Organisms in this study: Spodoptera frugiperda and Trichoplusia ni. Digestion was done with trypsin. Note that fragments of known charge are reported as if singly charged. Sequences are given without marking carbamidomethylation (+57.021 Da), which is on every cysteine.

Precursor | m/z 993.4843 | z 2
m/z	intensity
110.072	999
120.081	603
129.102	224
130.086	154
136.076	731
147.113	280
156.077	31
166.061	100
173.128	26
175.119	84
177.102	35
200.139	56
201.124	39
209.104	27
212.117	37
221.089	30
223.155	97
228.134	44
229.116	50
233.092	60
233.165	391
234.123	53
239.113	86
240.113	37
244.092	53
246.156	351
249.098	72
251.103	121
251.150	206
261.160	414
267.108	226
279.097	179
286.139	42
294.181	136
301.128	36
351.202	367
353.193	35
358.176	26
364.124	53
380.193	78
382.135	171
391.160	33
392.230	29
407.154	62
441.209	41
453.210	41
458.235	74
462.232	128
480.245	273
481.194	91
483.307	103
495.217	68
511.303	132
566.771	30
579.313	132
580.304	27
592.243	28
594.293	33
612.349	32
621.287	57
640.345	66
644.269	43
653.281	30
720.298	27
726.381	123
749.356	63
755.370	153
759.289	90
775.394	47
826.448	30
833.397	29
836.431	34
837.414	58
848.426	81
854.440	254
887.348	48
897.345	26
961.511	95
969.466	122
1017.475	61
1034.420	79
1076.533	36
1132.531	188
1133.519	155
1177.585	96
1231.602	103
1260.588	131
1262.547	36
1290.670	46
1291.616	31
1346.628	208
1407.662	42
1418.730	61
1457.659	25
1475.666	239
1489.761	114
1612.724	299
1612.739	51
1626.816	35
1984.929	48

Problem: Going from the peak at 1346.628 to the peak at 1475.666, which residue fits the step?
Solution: A gap of 129.038 fits glutamate (E), residue mass 129.043.

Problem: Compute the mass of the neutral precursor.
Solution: 1984.954 Da = 2 × (m/z − 1.00728).

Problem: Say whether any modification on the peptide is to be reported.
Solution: No, none.

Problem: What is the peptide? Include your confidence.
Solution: FLIHEDVYDQFVEGFK
Estimated confidence: 99%

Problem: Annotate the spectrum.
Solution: {"H immonium": 110.07, "Y immonium": 136.08, "F immonium": 120.08, "b2": 261.16, "a2": 233.17, "y3": 351.20, "y13": 1612.72, "y1": 147.11, "y4": 480.25, "b7": 854.44, "y12": 1475.67, "internal-HE": 267.11, "y1-H2O": 129.10, "y11": 1346.63, "internal-IH": 251.15, "b9": 1132.53, "internal-YD": 279.10, "internal-HED": 382.14, "y1-NH3": 130.09, "b6": 755.37, "y2": 294.18, "y5": 579.31, "b4": 511.30, "b10": 1260.59, "y4-H2O": 462.23, "y6": 726.38, "y8": 969.47, "internal-YD-CO": 251.10, "y10": 1231.60, "a4": 483.31, "internal-IH-CO": 223.16, "internal-HE-CO": 239.11, "internal-IHE": 380.19, "internal-HE-H2O": 249.10, "internal-IHED": 495.22, "b5": 640.35, "internal-YDQ": 407.15, "y7-NH3": 837.41, "internal-HED-H2O": 364.12, "internal-DQ": 244.09, "internal-VE": 229.12, "internal-VEG": 286.14, "b11": 1407.66, "internal-VE-CO": 201.12, "b7-H2O": 836.43, "internal-DQF": 391.16, "a5": 612.35, "a7": 826.45, "b9++": 566.77, "y12-H2O": 1457.66}

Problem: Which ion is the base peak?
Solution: That peak, m/z 110.072, is H immonium: the immonium ion of histidine.

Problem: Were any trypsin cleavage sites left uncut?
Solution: Missed cleavages: none.